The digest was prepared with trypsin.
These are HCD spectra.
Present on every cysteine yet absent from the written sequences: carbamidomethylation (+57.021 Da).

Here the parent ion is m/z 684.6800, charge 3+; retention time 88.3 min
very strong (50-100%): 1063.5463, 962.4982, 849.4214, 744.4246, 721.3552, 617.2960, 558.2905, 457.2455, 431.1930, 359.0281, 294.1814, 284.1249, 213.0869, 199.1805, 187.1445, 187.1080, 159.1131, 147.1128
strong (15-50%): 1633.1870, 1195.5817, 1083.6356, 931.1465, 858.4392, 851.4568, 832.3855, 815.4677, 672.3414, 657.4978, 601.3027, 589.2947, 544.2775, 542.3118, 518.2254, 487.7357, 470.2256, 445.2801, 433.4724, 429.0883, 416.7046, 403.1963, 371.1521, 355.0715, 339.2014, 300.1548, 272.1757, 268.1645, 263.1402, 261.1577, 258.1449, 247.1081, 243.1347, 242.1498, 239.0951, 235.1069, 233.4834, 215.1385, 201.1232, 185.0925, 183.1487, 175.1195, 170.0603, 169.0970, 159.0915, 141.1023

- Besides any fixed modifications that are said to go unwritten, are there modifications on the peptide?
  No.

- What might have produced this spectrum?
  1. VSPDAFLQMTLQYTYFK - 0.99

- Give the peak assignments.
    431.1930 int PDAF
  284.1249 int PDA
  721.3552 y(5)+
  558.2905 y(4)+
  457.2455 y(3)+
  294.1814 y(2)+
  849.4214 y(6)+
  617.2960 b(6)+
  962.4982 y(7)+
  147.1128 y(1)+
  159.1131 a(2)+
  1063.5463 y(8)+
  187.1080 b(2)+
  832.3855 y(6)-NH3+
  169.0970 b(2)-H2O+
  589.2947 a(6)+
  858.4392 b(8)+
  470.2256 b(5)+
  544.2775 int PDAFL
Probable second peptide in the scan: LLEMNLLAAPAVADAILANK, 3+, precursor 684.39. Ions: y(2)+ 261.1577, y(4)+ 445.2801, b(5)+ 601.3027, y(7)+ 744.4246, y(8)+ 815.4677